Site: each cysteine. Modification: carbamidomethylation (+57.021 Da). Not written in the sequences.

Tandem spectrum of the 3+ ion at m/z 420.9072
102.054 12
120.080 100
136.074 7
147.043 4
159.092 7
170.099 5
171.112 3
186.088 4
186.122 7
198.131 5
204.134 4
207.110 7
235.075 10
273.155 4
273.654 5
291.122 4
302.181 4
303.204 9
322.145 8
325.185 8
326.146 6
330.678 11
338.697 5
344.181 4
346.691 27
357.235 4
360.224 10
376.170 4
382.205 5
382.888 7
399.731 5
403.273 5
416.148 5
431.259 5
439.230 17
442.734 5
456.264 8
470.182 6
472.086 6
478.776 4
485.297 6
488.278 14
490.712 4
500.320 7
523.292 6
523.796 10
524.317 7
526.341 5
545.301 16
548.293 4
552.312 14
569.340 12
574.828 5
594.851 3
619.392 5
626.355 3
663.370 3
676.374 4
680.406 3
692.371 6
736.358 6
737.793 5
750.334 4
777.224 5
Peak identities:
ion	m/z
imm(F)	120.080
int(IG)	171.112
int(GGA)	186.088
y2-18	186.122
y2	204.134
y7^2+	273.155
y3	303.204
y8^2+	346.691
y4	360.224
b4-17	382.205
y5	431.259
b5-17	439.230
b10-17^2+	442.734
b5	456.264
y6	488.278
y7	545.301
b6-17	552.312
b6	569.340
y8	692.371
Top candidate: [+43.0058]-GGKIGLFGGAGVGK
Est. probability: 0.55
Other contenders: GGK[+43.0058]IGLFGGAGVGK 0.35
Source protein: ATP synthase F(1) complex subunit beta, mitochondrial (ATP5F1B, P06576)
Position in protein: 199-212
Species: Homo sapiens

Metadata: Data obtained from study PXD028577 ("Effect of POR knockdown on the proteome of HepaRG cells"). Sample origin: Homo sapiens. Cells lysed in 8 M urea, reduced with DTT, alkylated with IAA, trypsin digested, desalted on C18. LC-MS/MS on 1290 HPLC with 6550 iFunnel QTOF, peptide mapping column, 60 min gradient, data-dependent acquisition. The sample: strain: HepaRG; material: differentiated HepaRG cells. Protease used: trypsin. Acquisition instrument: 6550 iFunnel Q-TOF LC/MS.